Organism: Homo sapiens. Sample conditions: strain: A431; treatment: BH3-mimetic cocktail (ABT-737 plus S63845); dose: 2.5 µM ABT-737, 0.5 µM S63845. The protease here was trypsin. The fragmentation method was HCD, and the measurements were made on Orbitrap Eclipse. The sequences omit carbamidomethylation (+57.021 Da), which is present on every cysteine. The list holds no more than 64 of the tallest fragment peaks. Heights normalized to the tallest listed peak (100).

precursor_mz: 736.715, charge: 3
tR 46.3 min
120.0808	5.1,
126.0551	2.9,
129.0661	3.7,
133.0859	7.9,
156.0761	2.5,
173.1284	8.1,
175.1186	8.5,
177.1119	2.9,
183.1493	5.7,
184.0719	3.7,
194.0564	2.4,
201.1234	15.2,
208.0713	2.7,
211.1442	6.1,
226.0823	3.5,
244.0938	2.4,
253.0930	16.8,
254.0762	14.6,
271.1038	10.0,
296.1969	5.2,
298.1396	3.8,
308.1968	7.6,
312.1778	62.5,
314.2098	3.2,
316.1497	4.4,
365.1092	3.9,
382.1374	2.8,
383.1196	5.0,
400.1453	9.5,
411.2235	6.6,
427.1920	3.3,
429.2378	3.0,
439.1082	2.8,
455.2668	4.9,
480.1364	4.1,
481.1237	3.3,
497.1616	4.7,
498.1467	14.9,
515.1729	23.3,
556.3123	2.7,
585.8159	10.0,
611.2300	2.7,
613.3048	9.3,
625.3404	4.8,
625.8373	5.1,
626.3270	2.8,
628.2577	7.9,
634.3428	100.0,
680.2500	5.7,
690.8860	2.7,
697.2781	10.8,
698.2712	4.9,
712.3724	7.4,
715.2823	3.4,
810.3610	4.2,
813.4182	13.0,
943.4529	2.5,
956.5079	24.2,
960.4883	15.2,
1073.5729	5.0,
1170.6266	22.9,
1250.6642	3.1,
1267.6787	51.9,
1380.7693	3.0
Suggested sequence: [Acetyl]-NNEDISIIPPLFTVSVDHR (confidence 0.40)
Observed mass: 2207.123 Da
Matched peaks: 175.12 = y1; 312.18 = y2; 613.30 = y5; 712.37 = y6; 813.42 = y7; 960.49 = y8; 1073.57 = y9; 1170.63 = y10; 585.82 = y10(2+); 1267.68 = y11; 634.34 = y11(2+); 1380.77 = y12; 690.89 = y12(2+); 271.10 = b2; 400.15 = b3; 515.17 = b4; 628.26 = b5; 715.28 = b6; 625.34 = y11-H2O(2+); 253.09 = b2-H2O; 254.08 = b2-NH3; 382.14 = b3-H2O; 383.12 = b3-NH3; 497.16 = b4-H2O; 498.15 = b4-NH3; 611.23 = b5-NH3; 697.28 = b6-H2O; 810.36 = b7-H2O; 129.07 = a1; 173.13 = IS-CO internal; 183.15 = IP-CO internal; 201.12 = IS internal; 211.14 = IP internal; 226.08 = NE-H2O internal; 244.09 = NE internal; 296.20 = ISI-H2O internal; 298.14 = DIS-H2O internal; 308.20 = IPP internal; 314.21 = ISI internal; 316.15 = DIS internal; 455.27 = PPLF internal; 556.31 = PPLFT internal; 120.08 = F immonium; 625.84 = y11-H2O(2+) isotope